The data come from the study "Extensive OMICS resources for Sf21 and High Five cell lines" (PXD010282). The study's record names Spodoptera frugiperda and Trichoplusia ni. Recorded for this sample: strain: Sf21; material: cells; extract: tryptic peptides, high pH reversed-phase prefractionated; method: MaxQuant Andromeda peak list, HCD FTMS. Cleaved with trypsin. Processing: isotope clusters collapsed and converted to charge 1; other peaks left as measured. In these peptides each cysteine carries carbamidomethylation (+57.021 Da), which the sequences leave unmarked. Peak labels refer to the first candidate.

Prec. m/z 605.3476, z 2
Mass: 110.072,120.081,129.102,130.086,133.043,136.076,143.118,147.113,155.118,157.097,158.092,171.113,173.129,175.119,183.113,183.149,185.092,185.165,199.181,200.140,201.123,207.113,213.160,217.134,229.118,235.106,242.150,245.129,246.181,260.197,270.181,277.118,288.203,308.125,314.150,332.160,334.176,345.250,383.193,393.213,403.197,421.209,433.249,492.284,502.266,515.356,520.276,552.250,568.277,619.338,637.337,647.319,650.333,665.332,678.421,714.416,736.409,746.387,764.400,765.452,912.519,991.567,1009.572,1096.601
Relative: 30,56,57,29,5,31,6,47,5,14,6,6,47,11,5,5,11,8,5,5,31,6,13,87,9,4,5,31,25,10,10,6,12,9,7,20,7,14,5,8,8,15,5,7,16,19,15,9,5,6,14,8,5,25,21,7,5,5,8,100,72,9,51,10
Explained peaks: 765.45 y7; 217.13 internal PF-CO; 912.52 y8; 129.10 y1-H2O; 120.08 imm. F; 1009.57 y9; 173.13 a2; 147.11 y1; 245.13 internal PF; 136.08 imm. Y; 201.12 b2; 130.09 y1-NH3; 246.18 y2; 665.33 internal PFSYGL; 678.42 y6; 332.16 internal SPF; 515.36 y5; 421.21 internal SYGL; 157.10 internal SP-CO; 345.25 y3; 213.16 internal LV; 185.09 internal SP; 1096.60 y10; 270.18 a3; 308.13 internal SYG; 991.57 y9-H2O; 552.25 internal PFSYG; 185.17 internal LV-CO; 314.15 internal SPF-H2O; 334.18 internal YGL; 207.11 internal FS-CO; 171.11 internal GL; 143.12 internal GL-CO; 183.11 b2-H2O; 235.11 internal FS
ID: ISPFSYGLVVK 99%
Modifications: none
Error: +0.1 ppm
Matched intensity: 79%
Bond coverage: 9 of 10
Observed mass: 1208.681 Da
Peptide ends: one end was not made by the enzyme
Residues whose order the peaks leave open: G7-L8